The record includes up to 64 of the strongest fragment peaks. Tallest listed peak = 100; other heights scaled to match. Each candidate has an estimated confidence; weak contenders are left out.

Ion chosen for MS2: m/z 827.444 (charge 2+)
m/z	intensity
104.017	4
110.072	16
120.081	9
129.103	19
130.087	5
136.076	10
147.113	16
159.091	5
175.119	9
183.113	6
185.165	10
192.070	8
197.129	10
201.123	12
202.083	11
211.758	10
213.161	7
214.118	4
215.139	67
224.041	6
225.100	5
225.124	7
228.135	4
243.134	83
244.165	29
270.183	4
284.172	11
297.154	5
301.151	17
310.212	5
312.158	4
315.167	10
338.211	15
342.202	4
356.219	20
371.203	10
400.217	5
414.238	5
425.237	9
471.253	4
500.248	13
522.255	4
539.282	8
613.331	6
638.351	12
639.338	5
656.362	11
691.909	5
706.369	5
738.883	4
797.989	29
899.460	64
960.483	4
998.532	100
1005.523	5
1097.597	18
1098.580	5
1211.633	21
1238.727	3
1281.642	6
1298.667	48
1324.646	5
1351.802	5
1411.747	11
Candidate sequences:
#1 EIISNVVASQIESHK [high]
Molecular formula: C71H120N20O25 | Theoretical neutral mass: 1652.8733 Da | Share of listed intensity explained: 76% | Bond coverage: 11 of 14 | Taxon: Bacillus subtilis | Precursor neutral mass: 1652.873 Da | Stretches of unproven order: E1-I2, A8-Q10
Assigned peaks:
104.017	4	n/a
110.072	16	imm(H)
120.081	9	n/a
129.103	19	y1-H2O
130.087	5	y1-NH3
136.076	10	n/a
147.113	16	y1
159.091	5	n/a
175.119	9	n/a
183.113	6	int(IS-H2O)
185.165	10	n/a
192.070	8	n/a
197.129	10	n/a
201.123	12	int(IS)
202.083	11	int(SN)
211.758	10	n/a
213.161	7	n/a
214.118	4	int(NV)
215.139	67	a2
224.041	6	n/a
225.100	5	int(SH)
225.124	7	b2-H2O
228.135	4	n/a
243.134	83	b2
244.165	29	n/a
270.183	4	int(VVA)
284.172	11	y2
297.154	5	int(ISN-H2O)
301.151	17	int(SNV)
310.212	5	n/a
312.158	4	n/a
315.167	10	int(ISN)
338.211	15	b3-H2O
342.202	4	n/a
356.219	20	b3
371.203	10	y3
400.217	5	int(SNVV)
414.238	5	int(ISNV)
425.237	9	b4-H2O
471.253	4	n/a
500.248	13	y4
522.255	4	n/a
539.282	8	b5-H2O
613.331	6	y5
638.351	12	b6-H2O
639.338	5	b6-NH3
656.362	11	b6
691.909	5	n/a
706.369	5	n/a
738.883	4	n/a
797.989	29	n/a
899.460	64	y8
960.483	4	n/a
998.532	100	y9
1005.523	5	n/a
1097.597	18	y10
1098.580	5	n/a
1211.633	21	y11
1238.727	3	n/a
1281.642	6	y12-NH3
1298.667	48	y12
1324.646	5	n/a
1351.802	5	n/a
1411.747	11	y13

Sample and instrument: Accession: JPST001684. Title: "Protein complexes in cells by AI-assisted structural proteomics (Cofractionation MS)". This one is from Bacillus subtilis subsp. subtilis str. 168. Digestion of the proteins employed trypsin. MS/MS acquired on Q Exactive.